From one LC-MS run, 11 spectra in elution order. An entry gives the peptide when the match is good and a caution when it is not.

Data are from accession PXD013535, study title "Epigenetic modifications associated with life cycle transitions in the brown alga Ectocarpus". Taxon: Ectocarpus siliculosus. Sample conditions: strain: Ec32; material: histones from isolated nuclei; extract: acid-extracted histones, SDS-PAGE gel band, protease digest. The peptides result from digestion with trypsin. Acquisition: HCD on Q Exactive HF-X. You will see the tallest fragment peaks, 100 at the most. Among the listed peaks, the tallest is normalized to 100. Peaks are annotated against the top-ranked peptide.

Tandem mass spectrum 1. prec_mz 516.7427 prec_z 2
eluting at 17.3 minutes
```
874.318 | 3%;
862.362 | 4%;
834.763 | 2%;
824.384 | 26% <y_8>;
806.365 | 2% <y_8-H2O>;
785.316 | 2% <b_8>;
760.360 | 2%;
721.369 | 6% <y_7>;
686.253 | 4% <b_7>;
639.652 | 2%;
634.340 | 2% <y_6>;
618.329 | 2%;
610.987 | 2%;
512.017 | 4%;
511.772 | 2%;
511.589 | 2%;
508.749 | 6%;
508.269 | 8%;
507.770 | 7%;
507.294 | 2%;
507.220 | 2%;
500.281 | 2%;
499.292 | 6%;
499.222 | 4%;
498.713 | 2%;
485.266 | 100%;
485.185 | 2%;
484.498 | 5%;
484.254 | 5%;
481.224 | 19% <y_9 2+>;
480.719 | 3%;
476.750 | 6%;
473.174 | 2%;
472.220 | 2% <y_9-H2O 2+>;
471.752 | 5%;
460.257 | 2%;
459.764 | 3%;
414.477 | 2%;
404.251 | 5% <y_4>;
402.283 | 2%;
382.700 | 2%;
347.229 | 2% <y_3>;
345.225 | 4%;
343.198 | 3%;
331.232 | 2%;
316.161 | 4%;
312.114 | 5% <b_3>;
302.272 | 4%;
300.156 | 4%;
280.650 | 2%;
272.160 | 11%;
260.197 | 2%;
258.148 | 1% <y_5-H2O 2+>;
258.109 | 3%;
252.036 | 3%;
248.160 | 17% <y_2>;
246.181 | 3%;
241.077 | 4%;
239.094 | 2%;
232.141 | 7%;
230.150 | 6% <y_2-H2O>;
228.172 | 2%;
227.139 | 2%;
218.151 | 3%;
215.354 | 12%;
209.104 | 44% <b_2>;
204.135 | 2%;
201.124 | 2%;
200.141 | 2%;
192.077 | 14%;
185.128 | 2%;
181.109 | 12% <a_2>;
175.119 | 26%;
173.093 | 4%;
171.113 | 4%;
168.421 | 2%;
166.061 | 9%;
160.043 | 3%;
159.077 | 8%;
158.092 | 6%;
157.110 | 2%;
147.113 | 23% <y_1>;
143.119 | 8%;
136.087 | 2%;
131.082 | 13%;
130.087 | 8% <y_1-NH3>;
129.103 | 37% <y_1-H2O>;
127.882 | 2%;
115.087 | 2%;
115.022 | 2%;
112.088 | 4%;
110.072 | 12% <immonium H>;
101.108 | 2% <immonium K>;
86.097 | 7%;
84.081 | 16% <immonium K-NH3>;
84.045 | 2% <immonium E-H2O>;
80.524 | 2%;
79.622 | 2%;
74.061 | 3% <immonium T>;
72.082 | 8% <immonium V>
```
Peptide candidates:
1) AHCSTEGVTK | 99%
Chemical formula: C41H69N13O16S; Precursor mass error: +0.2 ppm; Order not shown by the fragments: T5-E6

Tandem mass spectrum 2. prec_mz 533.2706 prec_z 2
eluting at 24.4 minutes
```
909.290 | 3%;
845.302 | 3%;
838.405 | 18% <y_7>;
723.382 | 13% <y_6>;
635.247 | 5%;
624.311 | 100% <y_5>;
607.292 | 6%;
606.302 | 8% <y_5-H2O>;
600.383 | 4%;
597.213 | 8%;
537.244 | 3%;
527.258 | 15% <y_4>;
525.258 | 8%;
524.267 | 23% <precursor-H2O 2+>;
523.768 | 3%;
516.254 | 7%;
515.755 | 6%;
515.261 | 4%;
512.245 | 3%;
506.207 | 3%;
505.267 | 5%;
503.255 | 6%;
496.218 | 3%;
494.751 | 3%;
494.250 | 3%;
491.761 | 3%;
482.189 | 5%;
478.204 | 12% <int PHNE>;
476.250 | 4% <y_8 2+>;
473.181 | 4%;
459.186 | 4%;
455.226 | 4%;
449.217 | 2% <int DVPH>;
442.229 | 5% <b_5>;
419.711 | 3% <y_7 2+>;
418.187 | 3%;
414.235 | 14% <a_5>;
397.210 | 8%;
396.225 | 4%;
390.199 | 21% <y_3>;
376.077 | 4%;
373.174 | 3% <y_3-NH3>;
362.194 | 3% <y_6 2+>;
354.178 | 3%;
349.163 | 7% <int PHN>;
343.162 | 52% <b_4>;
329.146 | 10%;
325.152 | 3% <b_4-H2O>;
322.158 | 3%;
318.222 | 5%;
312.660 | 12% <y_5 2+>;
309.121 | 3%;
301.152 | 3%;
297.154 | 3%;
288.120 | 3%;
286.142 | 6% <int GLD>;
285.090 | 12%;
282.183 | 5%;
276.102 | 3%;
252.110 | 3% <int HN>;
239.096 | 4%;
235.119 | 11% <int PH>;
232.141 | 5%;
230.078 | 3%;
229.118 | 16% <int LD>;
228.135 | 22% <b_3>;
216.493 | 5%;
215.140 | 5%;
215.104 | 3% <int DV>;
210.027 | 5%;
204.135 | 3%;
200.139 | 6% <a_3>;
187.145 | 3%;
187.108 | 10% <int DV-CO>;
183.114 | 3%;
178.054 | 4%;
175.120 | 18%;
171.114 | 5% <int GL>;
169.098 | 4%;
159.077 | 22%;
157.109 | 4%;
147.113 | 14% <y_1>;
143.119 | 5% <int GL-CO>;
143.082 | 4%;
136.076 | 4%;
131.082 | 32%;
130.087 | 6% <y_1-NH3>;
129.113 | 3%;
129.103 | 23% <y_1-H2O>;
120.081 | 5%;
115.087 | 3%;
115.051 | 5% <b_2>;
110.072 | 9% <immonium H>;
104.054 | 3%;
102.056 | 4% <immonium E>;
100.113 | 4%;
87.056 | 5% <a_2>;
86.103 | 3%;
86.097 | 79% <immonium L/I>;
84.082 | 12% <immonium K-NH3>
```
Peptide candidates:
1) GGLDVPHNEK | 99%
Chemical formula: C45H72N14O16; Precursor mass error: +1.5 ppm; Order not shown by the fragments: N8-E9

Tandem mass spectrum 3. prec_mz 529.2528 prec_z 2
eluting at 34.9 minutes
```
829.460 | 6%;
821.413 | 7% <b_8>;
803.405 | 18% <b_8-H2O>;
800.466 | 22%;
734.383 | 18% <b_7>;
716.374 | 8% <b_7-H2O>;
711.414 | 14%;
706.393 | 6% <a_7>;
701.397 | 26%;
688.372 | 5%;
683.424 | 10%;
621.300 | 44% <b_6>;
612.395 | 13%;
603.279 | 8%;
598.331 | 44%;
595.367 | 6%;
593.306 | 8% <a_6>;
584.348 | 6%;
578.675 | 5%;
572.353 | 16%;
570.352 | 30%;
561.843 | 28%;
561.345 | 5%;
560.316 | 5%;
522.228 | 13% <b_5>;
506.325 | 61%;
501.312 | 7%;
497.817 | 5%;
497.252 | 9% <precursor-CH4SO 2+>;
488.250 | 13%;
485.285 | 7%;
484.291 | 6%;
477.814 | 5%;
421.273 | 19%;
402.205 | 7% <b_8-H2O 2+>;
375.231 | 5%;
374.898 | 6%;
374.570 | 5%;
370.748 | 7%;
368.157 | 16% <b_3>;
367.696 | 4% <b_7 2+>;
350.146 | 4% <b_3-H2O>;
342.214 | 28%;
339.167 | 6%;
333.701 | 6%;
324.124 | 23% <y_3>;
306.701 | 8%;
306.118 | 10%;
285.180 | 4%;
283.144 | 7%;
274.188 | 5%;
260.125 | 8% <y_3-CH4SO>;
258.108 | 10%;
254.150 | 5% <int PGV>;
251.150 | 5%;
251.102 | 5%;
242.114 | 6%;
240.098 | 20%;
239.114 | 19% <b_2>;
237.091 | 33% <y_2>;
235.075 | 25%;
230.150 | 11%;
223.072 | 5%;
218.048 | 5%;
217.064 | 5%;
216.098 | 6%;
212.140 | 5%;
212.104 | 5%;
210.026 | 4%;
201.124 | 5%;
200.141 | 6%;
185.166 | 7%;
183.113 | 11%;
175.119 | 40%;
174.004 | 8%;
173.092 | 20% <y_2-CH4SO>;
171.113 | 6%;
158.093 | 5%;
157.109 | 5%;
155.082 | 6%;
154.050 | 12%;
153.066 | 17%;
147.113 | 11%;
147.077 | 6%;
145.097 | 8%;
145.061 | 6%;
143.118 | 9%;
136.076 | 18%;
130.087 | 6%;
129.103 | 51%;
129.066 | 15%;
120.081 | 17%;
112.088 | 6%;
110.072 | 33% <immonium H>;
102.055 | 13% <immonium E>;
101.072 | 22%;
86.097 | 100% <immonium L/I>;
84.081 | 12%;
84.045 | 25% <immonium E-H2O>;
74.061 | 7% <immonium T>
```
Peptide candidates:
1) HTEPGVLSM[Oxidation]A | 99%
Chemical formula: C44H72N12O16S; Precursor mass error: +0.0 ppm; Order not shown by the fragments: H1-T2, P4-G5, M9-A10

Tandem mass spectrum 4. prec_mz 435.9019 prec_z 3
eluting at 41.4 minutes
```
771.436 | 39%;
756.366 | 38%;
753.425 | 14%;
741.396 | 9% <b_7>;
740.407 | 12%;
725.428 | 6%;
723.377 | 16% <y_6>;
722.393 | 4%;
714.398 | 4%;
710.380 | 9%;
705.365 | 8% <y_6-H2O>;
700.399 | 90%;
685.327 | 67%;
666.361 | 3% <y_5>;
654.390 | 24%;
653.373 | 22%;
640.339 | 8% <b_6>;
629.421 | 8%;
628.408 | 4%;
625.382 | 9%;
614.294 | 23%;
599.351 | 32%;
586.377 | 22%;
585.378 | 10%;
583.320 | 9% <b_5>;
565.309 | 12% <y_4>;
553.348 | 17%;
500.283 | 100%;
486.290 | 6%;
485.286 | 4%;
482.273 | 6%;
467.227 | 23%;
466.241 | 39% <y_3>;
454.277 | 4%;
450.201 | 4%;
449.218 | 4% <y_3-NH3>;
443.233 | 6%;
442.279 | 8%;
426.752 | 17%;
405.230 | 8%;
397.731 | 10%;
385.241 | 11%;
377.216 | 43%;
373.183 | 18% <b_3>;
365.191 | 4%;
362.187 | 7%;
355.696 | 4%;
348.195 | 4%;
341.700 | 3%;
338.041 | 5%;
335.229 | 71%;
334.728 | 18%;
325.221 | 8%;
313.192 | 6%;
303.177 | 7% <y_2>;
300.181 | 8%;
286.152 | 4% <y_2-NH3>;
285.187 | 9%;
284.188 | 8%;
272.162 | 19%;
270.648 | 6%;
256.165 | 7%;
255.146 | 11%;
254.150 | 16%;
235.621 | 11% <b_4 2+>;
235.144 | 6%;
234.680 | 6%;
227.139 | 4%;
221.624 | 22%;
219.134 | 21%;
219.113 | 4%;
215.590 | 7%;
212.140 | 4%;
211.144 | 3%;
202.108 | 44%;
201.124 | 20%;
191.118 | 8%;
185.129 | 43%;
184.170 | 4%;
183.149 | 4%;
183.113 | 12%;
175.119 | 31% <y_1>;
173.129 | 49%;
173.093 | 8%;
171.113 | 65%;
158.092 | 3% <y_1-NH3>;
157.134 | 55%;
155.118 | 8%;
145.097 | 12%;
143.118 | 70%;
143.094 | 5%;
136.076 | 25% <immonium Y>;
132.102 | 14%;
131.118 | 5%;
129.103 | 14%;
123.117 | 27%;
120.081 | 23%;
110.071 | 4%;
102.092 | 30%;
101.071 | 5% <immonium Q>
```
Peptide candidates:
1) N[Deamidated]RTPLGTVYQR | 90%
Chemical formula: C56H92N18O18; Precursor mass error: +0.1 ppm; Order not shown by the fragments: N1-T3

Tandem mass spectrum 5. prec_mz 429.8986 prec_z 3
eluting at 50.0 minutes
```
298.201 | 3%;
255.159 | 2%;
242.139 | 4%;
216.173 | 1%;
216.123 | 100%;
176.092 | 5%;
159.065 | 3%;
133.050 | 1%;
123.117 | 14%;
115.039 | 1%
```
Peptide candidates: no peptide assigned

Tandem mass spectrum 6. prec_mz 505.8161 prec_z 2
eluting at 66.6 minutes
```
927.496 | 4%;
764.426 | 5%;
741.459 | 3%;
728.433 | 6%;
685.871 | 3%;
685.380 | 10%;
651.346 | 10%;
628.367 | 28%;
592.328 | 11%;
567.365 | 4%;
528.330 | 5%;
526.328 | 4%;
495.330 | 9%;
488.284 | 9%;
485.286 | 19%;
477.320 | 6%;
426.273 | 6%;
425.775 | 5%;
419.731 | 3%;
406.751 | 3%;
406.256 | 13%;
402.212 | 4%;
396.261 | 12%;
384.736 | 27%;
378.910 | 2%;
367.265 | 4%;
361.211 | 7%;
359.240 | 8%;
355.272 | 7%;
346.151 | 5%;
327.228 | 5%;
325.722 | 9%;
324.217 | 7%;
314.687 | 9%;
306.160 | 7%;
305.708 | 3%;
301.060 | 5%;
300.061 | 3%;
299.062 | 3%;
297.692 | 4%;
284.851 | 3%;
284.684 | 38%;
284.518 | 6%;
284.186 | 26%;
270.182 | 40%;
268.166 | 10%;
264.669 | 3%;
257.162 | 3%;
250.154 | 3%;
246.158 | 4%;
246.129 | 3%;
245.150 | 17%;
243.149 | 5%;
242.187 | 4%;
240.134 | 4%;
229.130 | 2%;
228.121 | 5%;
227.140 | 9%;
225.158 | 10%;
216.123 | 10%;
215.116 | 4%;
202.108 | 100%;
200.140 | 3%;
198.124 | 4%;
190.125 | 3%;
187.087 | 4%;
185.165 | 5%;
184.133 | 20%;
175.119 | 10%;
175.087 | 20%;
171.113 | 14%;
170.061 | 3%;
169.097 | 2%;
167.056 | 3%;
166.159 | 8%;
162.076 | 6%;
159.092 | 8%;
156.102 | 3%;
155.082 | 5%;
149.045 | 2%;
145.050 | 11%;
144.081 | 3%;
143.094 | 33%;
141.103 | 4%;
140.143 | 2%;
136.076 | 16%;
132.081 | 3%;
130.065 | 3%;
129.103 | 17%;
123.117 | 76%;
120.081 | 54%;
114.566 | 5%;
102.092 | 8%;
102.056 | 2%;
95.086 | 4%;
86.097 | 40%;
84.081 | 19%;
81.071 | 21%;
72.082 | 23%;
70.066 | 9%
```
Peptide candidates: unidentified

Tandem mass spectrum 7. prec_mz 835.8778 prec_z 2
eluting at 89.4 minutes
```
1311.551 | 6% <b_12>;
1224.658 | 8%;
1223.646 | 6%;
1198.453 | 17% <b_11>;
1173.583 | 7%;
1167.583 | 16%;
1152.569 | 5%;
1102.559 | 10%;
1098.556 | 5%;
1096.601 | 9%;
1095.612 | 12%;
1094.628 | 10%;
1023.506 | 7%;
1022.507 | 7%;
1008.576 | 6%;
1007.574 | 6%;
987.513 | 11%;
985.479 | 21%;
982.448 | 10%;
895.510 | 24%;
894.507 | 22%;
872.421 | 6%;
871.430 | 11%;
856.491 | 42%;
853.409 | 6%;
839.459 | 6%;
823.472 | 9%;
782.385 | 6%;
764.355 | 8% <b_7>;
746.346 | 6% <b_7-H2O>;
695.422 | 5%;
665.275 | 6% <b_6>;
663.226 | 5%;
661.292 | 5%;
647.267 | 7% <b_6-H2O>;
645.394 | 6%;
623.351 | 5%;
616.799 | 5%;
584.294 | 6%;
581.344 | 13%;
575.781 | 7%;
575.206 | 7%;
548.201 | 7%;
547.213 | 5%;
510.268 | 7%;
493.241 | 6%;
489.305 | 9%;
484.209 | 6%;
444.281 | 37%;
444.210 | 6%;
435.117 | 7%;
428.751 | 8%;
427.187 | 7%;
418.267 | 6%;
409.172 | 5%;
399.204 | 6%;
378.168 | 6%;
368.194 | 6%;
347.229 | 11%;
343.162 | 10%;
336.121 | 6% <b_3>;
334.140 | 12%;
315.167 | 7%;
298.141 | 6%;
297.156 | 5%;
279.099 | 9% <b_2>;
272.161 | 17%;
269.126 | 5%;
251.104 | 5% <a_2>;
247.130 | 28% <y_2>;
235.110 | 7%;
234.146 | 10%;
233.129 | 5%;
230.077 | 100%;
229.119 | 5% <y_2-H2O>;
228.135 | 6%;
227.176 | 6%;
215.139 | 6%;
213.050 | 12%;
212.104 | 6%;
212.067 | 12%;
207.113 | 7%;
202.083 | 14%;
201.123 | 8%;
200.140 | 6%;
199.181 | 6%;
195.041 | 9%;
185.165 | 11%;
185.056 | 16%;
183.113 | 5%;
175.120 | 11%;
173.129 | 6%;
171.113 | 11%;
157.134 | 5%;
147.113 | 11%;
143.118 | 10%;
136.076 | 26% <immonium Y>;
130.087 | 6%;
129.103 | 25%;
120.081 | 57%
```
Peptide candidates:
1) YDGTVEVDGM[Oxidation]DLILD | 80%

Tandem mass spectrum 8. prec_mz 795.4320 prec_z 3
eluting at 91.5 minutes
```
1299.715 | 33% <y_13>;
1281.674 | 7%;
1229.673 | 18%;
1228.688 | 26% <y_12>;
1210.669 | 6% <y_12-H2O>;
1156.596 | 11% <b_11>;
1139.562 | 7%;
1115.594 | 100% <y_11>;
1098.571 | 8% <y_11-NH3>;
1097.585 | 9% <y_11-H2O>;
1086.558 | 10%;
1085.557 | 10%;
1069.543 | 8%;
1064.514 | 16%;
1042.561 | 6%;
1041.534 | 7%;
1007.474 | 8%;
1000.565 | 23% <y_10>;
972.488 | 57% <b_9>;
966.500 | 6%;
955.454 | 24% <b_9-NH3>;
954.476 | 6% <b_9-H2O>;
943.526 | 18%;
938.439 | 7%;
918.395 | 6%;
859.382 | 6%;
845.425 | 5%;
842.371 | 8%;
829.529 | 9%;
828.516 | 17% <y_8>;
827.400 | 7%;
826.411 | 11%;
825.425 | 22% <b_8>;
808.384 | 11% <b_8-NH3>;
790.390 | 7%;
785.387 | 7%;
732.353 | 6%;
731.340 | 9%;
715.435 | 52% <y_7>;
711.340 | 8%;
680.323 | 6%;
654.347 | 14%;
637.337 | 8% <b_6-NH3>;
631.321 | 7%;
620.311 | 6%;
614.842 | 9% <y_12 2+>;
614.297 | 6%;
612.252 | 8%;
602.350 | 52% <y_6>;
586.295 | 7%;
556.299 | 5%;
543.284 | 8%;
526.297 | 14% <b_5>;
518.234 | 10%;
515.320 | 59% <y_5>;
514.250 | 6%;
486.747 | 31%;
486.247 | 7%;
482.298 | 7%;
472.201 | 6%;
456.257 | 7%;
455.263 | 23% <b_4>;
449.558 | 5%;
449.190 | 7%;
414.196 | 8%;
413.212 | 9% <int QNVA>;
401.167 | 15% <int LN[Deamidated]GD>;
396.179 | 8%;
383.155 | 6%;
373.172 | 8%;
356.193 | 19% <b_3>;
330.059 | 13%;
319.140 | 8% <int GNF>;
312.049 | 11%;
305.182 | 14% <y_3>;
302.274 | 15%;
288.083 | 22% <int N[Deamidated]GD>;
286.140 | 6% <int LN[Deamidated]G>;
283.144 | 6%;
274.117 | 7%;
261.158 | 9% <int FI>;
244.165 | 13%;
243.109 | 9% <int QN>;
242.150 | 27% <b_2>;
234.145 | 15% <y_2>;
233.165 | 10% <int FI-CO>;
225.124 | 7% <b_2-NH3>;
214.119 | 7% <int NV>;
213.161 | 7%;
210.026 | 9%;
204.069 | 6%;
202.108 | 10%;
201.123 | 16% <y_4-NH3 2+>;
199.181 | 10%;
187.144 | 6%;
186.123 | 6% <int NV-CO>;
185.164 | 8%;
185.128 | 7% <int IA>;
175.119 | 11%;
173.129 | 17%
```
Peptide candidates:
1) LQNVAQGNFIALN[Deamidated]GDILSPLASK | 99%
Chemical formula: C106H174N28O34; Precursor mass error: -0.2 ppm; Order not shown by the fragments: L1-Q2, Q6-N8, G14-D15, P19-L20, S22-K23

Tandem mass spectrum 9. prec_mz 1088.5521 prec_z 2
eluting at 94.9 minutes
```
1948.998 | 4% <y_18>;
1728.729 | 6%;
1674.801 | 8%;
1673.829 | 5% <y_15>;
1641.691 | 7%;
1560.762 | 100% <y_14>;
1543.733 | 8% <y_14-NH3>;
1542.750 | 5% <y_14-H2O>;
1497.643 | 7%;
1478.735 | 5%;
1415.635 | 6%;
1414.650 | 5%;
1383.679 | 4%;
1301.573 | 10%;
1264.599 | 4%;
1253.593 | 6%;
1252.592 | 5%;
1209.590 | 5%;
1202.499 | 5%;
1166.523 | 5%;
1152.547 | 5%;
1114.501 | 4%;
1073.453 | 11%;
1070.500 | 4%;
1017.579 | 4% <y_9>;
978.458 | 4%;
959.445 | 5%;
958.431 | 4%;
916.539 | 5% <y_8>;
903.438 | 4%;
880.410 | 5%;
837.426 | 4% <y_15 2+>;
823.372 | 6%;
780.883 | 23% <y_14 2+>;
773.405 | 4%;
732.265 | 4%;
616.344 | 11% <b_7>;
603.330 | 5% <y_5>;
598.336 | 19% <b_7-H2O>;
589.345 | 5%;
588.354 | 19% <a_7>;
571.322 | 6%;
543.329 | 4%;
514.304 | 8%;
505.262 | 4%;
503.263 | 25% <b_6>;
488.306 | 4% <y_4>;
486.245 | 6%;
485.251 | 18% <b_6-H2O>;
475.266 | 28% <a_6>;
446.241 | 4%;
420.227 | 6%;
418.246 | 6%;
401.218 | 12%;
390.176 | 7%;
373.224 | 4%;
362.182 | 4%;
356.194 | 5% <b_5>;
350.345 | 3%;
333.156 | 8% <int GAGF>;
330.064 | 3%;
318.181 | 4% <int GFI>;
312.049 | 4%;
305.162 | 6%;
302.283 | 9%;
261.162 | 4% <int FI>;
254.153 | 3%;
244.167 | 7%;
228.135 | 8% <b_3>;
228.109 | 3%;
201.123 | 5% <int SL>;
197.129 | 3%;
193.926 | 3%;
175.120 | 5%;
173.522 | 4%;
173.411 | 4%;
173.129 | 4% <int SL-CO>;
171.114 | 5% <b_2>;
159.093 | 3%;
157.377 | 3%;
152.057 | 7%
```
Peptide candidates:
1) GIGAGFIPGNC[Carbamidomethyl]DTSLIDEVLK | 90%
Chemical formula: C95H154N24O32S; Precursor mass error: +0.7 ppm; Order not shown by the fragments: G1-I2, A4-G5, P8-D12, S14-I16, E18-K21

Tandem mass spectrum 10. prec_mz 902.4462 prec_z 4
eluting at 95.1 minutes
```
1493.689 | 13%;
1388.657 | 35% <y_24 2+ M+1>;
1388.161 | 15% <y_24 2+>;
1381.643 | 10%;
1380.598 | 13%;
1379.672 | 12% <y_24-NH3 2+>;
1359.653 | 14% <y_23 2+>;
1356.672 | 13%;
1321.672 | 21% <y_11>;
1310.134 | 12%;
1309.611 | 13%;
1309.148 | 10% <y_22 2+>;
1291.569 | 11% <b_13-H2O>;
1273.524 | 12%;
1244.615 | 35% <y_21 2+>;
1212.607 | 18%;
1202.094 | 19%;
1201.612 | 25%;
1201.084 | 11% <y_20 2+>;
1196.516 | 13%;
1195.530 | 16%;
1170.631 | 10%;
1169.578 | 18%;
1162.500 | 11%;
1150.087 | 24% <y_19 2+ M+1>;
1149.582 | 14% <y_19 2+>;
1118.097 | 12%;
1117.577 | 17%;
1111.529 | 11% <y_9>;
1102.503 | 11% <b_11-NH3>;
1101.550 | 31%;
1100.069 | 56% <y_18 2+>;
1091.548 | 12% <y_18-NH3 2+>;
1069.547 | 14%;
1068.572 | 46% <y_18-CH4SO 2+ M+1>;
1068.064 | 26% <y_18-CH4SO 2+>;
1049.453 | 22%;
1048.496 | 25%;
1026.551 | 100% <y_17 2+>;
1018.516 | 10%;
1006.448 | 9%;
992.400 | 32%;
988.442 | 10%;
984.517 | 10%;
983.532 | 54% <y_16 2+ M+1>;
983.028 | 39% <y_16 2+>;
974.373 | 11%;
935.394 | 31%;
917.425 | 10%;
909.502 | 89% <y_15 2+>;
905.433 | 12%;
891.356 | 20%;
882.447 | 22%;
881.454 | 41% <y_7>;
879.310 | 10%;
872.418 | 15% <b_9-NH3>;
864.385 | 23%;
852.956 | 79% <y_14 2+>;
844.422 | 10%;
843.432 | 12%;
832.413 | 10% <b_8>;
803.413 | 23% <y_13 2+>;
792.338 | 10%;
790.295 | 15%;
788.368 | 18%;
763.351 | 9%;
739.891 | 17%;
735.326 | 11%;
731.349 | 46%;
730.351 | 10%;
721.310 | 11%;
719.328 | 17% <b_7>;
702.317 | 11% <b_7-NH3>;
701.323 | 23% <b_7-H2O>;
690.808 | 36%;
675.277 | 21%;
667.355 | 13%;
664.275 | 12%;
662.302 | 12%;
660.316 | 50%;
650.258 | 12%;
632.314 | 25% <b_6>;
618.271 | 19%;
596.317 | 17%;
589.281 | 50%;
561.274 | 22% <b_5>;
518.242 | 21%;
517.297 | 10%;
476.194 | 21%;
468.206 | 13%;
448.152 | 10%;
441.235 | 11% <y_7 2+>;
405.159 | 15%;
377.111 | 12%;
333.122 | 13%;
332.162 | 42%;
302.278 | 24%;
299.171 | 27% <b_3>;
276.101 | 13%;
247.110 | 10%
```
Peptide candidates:
1) INAFDASIGTESCVM[Oxidation]SFIVQRPITEPGFYLER | 99%
Chemical formula: C161H248N40O50S2; Precursor mass error: +0.6 ppm; Order not shown by the fragments: I1-A3, F4-D5, Q20-R21, P22-I23, T24-E25, P26-R32

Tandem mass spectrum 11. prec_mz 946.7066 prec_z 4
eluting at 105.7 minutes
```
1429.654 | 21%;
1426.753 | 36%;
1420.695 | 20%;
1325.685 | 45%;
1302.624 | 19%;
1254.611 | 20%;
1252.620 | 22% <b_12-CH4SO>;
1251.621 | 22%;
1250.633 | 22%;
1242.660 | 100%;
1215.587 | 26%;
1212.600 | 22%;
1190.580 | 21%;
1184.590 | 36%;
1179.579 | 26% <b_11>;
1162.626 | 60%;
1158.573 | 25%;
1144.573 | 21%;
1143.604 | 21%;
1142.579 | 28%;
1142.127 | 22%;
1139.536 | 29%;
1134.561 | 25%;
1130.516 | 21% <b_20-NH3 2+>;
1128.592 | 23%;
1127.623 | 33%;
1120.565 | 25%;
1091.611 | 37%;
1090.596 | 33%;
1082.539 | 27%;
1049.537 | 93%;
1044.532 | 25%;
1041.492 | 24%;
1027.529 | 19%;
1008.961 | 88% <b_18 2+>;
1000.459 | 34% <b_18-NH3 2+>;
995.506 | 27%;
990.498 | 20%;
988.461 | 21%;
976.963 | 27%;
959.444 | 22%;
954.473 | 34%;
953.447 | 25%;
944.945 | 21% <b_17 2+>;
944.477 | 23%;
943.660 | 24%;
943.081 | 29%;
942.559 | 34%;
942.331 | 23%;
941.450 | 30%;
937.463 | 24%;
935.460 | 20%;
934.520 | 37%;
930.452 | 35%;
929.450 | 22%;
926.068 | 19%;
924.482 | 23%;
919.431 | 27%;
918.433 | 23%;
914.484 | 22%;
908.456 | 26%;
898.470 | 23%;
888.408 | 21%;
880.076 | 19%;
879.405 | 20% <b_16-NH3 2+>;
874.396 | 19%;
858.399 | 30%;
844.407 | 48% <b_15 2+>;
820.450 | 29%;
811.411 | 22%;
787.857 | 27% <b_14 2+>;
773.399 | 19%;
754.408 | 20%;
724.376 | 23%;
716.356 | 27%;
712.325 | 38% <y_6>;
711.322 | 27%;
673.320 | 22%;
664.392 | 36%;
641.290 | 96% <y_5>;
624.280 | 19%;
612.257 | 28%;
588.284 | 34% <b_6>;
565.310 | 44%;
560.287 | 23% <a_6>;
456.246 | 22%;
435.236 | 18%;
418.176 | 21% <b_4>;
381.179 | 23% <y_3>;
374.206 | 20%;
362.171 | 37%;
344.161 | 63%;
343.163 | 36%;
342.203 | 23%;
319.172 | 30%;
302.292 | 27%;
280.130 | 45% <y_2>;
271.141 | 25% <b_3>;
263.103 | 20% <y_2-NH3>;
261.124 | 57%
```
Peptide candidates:
1) AAQM[Oxidation]GILAM[Dioxidation]MIHEEISNQPYIINDLLNAPYTFN | 20%
2) AAQM[Oxidation]GILAMM[Dioxidation]IHEEISNQPYIINDLLNAPYTFN | 20%
Same sequence; the site is what is uncertain.